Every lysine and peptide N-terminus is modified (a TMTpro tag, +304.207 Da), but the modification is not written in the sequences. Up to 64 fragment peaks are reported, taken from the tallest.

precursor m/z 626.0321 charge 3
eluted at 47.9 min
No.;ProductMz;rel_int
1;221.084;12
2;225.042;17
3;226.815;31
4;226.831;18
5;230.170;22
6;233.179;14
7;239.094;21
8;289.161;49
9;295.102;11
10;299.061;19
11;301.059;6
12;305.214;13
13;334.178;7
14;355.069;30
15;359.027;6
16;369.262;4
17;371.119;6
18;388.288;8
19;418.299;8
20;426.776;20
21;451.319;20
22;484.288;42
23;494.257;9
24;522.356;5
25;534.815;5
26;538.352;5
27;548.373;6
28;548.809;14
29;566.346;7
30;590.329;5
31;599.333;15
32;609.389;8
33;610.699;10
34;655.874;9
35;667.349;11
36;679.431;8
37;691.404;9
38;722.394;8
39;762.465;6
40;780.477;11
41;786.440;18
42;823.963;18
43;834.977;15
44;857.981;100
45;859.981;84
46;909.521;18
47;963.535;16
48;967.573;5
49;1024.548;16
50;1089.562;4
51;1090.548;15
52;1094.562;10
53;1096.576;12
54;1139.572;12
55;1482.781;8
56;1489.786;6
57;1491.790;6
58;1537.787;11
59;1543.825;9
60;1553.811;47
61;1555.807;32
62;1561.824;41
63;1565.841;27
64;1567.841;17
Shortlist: {"KDDETLS(+27.99)K": 0.90}
Elemental formula: C63[13C]21H141N13[15N]6O27; Monoisotopic mass: 1875.0771 Da; Mass error: -1.4 ppm; Backbone bonds with an ion: 7 of 7; Observed mass: 1875.074 Da
Annotation:
ion	m/z
tag ion	305.21
b1++	369.26
b2++	426.78
y1	451.32
b3++	484.29
b4++	548.81
y2	566.35
b5-H2O++	590.33
b5++	599.33
b6++	655.87
y3	679.43
y4-H2O	762.47
y4	780.48
y5	909.52
b3	967.57
y6	1024.55
y7	1139.57

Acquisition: Digestion enzyme: trypsin. The mass spectrometer used for acquisition was Orbitrap Fusion Lumos.